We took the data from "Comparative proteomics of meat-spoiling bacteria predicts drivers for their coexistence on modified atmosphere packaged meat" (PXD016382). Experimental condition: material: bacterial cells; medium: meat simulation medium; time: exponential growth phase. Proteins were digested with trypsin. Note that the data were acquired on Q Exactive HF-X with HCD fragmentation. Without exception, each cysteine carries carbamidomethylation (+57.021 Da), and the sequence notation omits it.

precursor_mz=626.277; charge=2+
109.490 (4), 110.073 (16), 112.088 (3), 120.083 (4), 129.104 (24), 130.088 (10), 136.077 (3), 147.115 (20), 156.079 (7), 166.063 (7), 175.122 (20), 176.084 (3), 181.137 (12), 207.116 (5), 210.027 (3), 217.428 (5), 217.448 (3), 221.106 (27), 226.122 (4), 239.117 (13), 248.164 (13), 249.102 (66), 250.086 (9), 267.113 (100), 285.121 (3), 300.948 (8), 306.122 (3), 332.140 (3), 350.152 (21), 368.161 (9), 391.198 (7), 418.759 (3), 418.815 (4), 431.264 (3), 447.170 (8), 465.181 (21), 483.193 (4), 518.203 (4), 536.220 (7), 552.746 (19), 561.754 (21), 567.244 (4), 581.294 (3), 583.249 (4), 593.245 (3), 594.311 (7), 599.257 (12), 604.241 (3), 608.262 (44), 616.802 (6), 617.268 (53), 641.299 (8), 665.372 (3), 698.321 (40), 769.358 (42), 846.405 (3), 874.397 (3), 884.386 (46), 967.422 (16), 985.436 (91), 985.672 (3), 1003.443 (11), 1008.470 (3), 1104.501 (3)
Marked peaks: 110.073 immonium H, 112.088 immonium R-NH3, 136.077 immonium Y, 175.122 y1, 239.117 a2, 249.102 b2-H2O, 267.113 b2, 350.152 b3-H2O, 368.161 b3, 391.198 y3, 465.181 b4-H2O, 483.193 b4, 536.220 b5-H2O, 552.746 y10-H2O^2, 561.754 y10^2, 593.245 b6-H2O, 617.268 precursor-H2O^2, 641.299 y5, 698.321 y6, 769.358 y7, 884.386 y8, 967.422 y9-H2O, 985.436 y9
Best hit: EHTDAGSYSER 99%
PTMs: none | Theoretical neutral mass: 1250.5164 Da | Explained intensity: 67% | Bond coverage: 8 of 10 | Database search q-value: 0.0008 | Protein: 3'-5' exoribonuclease YhaM (yhaM, A0A1D2JT56) | Protein positions: 288-298 | Organism: Brochothrix thermosphacta | Order not fixed by the main ion series: S7-Y8, S9-E10